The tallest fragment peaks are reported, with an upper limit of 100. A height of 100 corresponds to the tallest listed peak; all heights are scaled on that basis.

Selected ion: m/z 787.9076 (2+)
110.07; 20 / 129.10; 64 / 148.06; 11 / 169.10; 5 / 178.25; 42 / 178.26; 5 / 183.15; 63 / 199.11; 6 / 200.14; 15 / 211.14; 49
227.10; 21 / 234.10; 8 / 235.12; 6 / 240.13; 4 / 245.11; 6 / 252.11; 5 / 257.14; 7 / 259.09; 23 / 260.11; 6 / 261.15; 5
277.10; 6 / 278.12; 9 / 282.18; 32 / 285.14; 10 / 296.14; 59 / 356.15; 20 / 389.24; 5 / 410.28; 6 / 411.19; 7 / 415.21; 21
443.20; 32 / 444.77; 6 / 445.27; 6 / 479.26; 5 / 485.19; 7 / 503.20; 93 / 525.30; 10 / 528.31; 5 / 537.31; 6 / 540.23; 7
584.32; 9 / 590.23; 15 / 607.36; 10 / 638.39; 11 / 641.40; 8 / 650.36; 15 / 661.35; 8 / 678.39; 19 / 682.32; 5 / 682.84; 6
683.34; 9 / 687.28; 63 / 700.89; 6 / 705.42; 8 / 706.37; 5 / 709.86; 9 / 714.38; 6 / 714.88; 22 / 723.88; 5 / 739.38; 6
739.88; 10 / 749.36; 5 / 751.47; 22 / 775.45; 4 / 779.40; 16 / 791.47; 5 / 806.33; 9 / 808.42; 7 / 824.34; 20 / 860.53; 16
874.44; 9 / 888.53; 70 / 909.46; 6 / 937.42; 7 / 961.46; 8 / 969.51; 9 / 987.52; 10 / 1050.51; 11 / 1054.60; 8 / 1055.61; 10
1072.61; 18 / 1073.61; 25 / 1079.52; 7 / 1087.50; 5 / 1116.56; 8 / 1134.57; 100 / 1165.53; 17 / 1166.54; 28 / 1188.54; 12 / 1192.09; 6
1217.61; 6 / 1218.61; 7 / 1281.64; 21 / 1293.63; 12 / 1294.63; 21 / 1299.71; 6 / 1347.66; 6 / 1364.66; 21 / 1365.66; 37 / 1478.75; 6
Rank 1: PLAKDLLHPSPEEE
Confidence: 0.99
Mods: none
Error: +1.2 ppm
Share of listed intensity explained: 50%
Cleavages seen: 12 of 13
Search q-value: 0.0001
Taxon: Homo sapiens
Assignments: 110.07 -> H immonium | 148.06 -> y1 | 183.15 -> a2 | 199.11 -> internal-PE-CO | 200.14 -> internal-AK | 211.14 -> b2 | 227.10 -> internal-PE | 235.12 -> internal-HP | 259.09 -> y2-H2O | 277.10 -> y2 | 282.18 -> b3 | 356.15 -> internal-PEE | 410.28 -> b4 | 411.19 -> internal-PSPE | 444.77 -> b8++ | 445.27 -> b8++ iso1 | 479.26 -> internal-DLLH | 485.19 -> y4-H2O | 503.20 -> y4 | 525.30 -> b5 | 540.23 -> internal-PSPEE | 590.23 -> y5 | 638.39 -> b6 | 682.84 -> y12++ | 683.34 -> y12++ iso1 | 687.28 -> y6 | 714.38 -> b13++ | 739.38 -> y13++ | 739.88 -> y13++ iso1 | 751.47 -> b7 | 779.40 -> p-NH3++ | 806.33 -> y7-H2O | 824.34 -> y7 | 860.53 -> a8 | 888.53 -> b8 | 937.42 -> y8 | 1050.51 -> y9 | 1054.60 -> b10-H2O | 1055.61 -> b10-H2O iso1 | 1072.61 -> b10 | 1165.53 -> y10 | 1293.63 -> y11 | 1364.66 -> y12

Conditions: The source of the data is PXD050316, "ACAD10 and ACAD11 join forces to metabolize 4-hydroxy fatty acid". Derived from Homo sapiens. Recorded for this sample: material: cell lysate affinity pull-down; extract: anti-HA pull-down. The digest was prepared with Glu-C. Instrument = Orbitrap Fusion Lumos; fragmentation = HCD.